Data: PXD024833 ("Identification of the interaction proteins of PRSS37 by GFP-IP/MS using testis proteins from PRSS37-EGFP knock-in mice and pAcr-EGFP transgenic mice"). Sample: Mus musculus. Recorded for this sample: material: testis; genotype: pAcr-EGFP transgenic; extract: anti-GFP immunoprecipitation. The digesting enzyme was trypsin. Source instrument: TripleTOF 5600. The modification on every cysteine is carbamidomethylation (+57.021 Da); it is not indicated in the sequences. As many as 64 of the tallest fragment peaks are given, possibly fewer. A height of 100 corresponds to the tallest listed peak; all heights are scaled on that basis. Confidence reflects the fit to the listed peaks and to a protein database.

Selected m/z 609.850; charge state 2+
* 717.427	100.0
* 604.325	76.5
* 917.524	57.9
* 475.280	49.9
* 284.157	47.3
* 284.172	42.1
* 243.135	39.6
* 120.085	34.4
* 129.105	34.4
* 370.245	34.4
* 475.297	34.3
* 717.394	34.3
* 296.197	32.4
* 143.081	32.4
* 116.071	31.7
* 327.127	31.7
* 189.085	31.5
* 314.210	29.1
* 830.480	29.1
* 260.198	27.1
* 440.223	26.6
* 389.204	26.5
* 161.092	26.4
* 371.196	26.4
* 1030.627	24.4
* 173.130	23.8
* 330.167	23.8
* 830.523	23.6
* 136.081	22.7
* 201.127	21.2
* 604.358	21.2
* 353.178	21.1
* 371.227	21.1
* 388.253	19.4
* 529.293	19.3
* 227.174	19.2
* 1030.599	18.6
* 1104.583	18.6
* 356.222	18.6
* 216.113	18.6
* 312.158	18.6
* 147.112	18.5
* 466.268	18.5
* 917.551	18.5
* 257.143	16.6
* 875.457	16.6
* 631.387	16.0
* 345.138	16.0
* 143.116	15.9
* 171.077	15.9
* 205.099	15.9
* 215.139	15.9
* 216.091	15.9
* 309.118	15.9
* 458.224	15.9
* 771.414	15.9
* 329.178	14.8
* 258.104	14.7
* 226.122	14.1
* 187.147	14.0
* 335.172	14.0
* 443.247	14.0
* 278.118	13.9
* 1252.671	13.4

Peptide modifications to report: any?
No, nothing to report.

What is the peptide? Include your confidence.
{"STLSLLESQIK": "99%"}

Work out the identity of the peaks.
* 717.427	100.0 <y6>
* 604.325	76.5 <y5>
* 917.524	57.9 <y8>
* 475.280	49.9 <y4>
* 284.157	47.3 <b3-H2O>
* 284.172	42.1 <none>
* 243.135	39.6 <none>
* 120.085	34.4 <none>
* 129.105	34.4 <none>
* 370.245	34.4 <y3-H2O>
* 475.297	34.3 <none>
* 717.394	34.3 <none>
* 296.197	32.4 <none>
* 143.081	32.4 <none>
* 116.071	31.7 <none>
* 327.127	31.7 <int ESQ-H2O>
* 189.085	31.5 <b2>
* 314.210	29.1 <none>
* 830.480	29.1 <y7>
* 260.198	27.1 <y2>
* 440.223	26.6 <none>
* 389.204	26.5 <b4>
* 161.092	26.4 <a2>
* 371.196	26.4 <b4-H2O>
* 1030.627	24.4 <y9>
* 173.130	23.8 <none>
* 330.167	23.8 <int LES>
* 830.523	23.6 <none>
* 136.081	22.7 <none>
* 201.127	21.2 <none>
* 604.358	21.2 <none>
* 353.178	21.1 <none>
* 371.227	21.1 <y3-NH3>
* 388.253	19.4 <y3>
* 529.293	19.3 <none>
* 227.174	19.2 <none>
* 1030.599	18.6 <none>
* 1104.583	18.6 <none>
* 356.222	18.6 <none>
* 216.113	18.6 <none>
* 312.158	18.6 <none>
* 147.112	18.5 <y1>
* 466.268	18.5 <none>
* 917.551	18.5 <none>
* 257.143	16.6 <none>
* 875.457	16.6 <none>
* 631.387	16.0 <none>
* 345.138	16.0 <int ESQ>
* 143.116	15.9 <none>
* 171.077	15.9 <b2-H2O>
* 205.099	15.9 <none>
* 215.139	15.9 <none>
* 216.091	15.9 <none>
* 309.118	15.9 <none>
* 458.224	15.9 <int LESQ>
* 771.414	15.9 <none>
* 329.178	14.8 <int SQI>
* 258.104	14.7 <none>
* 226.122	14.1 <none>
* 187.147	14.0 <none>
* 335.172	14.0 <none>
* 443.247	14.0 <int SLLE>
* 278.118	13.9 <none>
* 1252.671	13.4 <none>

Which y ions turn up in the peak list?
y1, y2, y3, y4, y5, y6, y7, y8 and y9.

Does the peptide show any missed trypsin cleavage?
None.